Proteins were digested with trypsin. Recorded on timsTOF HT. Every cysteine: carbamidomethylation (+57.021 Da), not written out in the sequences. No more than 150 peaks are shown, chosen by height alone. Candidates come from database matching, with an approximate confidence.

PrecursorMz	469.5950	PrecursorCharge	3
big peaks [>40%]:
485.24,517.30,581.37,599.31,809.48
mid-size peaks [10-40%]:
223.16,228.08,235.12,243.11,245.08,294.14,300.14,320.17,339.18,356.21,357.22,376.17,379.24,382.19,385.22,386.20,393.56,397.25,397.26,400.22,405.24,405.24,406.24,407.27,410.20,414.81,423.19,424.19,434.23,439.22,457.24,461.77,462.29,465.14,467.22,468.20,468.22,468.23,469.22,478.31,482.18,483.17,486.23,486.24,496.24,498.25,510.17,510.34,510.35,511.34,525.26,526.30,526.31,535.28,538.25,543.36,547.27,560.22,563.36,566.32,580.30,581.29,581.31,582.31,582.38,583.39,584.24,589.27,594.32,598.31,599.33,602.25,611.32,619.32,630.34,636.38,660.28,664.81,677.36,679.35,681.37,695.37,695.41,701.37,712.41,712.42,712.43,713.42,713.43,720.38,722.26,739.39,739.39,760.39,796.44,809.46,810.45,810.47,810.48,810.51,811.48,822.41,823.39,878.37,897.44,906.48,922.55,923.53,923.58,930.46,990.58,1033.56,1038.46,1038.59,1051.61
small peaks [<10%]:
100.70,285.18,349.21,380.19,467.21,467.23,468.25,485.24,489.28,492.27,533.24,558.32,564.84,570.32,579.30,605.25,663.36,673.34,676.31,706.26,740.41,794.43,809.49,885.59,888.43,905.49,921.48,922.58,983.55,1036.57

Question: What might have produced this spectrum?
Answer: QNIELPMALLHK
Estimated confidence: 0.99

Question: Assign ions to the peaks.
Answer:
- b2, 243.11
- int PMA, 300.14
- y3, 397.26
- y7++, 405.24
- a4, 457.24
- y8++, 461.77
- b4-H2O, 467.22
- b4, 485.24
- b4 isotope, 486.24
- y4, 510.35
- y9-H2O++, 517.30
- y9++, 526.30
- int PMALL, 526.31
- a5, 570.32
- b5-H2O, 580.30
- b5-NH3, 581.29
- y5, 581.37
- y5 isotope, 582.38
- b5, 598.31
- b6-H2O, 677.36
- b6, 695.37
- y6, 712.42
- y7, 809.48
- b8, 897.44
- y8, 922.55
- y9, 1051.61